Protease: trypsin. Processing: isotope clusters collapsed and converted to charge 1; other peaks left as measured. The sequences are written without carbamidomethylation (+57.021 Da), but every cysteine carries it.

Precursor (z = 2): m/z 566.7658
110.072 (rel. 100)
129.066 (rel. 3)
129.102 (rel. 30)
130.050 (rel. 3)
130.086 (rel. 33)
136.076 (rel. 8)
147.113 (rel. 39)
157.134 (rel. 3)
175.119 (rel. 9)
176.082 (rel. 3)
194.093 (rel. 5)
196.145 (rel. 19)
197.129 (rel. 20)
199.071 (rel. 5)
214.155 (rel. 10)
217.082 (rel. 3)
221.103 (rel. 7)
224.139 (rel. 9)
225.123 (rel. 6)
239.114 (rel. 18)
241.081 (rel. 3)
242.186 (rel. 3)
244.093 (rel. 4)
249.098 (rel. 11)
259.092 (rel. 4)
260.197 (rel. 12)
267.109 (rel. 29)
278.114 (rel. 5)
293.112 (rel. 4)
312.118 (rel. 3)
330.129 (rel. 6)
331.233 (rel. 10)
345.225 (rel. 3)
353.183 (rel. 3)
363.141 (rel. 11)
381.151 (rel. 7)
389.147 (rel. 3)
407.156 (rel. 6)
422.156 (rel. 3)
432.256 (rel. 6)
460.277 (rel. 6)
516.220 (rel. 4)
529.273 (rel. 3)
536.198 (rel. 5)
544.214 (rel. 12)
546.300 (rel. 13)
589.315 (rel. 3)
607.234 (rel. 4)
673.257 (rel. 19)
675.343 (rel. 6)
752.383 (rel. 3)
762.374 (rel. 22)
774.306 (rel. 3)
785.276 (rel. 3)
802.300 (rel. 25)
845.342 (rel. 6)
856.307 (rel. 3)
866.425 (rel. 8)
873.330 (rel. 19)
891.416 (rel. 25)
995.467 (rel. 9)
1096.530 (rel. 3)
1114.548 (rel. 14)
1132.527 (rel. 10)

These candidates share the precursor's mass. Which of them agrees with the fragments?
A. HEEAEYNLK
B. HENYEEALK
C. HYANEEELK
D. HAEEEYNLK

B, HENYEEALK. Series b and y, matched ions: 6 for A, 14 for B, 4 for C and 4 for D.

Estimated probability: 99%
What each peak is: 110.072 imm(H); 129.102 y1-H2O; 130.086 y1-NH3; 136.076 imm(Y); 147.113 y1; 239.114 a2; 241.081 internal-EE-H2O; 242.186 y2-H2O; 244.093 internal-EN; 249.098 b2-H2O; 259.092 internal-EE; 260.197 y2; 267.109 b2; 278.114 internal-NY; 293.112 internal-YE; 312.118 internal-EEA-H2O; 330.129 internal-EEA; 331.233 y3; 363.141 b3-H2O; 381.151 b3; 389.147 internal-ENY-H2O; 407.156 internal-ENY; 422.156 internal-YEE; 460.277 y4; 516.220 a4; 536.198 internal-ENYE; 544.214 b4; 589.315 y5; 673.257 b5; 752.383 y6; 774.306 a6; 785.276 b6-NH3; 802.300 b6; 845.342 a7; 856.307 b7-NH3; 866.425 y7; 873.330 b7; 995.467 y8; 1132.527 parent